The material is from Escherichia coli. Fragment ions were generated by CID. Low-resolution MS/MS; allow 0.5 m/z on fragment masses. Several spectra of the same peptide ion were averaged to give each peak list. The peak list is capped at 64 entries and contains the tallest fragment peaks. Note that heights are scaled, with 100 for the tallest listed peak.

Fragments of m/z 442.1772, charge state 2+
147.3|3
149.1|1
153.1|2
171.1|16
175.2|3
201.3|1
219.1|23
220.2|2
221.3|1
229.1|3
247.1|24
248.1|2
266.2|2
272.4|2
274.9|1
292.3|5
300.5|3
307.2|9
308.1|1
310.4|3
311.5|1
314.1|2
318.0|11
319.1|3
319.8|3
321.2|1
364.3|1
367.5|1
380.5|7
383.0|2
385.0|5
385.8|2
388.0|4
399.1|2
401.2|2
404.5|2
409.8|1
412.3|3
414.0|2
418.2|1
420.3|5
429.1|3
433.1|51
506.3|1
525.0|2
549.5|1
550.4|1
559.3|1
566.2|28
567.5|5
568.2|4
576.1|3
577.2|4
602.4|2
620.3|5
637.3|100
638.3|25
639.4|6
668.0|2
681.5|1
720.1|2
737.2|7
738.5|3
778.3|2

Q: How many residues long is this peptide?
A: Number of residues: 7.

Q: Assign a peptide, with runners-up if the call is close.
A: DMAQMC(+57.02)K
Confidence: 0.98
Close rivals: none

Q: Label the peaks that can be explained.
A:
ion	m/z
y5	637.3
p-H2O²⁺	433.1
y4	566.2
y5 M+1	638.3
b2	247.1
a2	219.1
b3	318.0
y2	307.2
b6	737.2
y5-NH3	620.3
b5	577.2
b4-NH3	429.1
b2-H2O	229.1

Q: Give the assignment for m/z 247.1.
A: The peak at m/z 247.1 belongs to b2, i.e. the first 2 residues (DM), charge 1+.

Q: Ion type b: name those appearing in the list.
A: b2, b3, b5 and b6.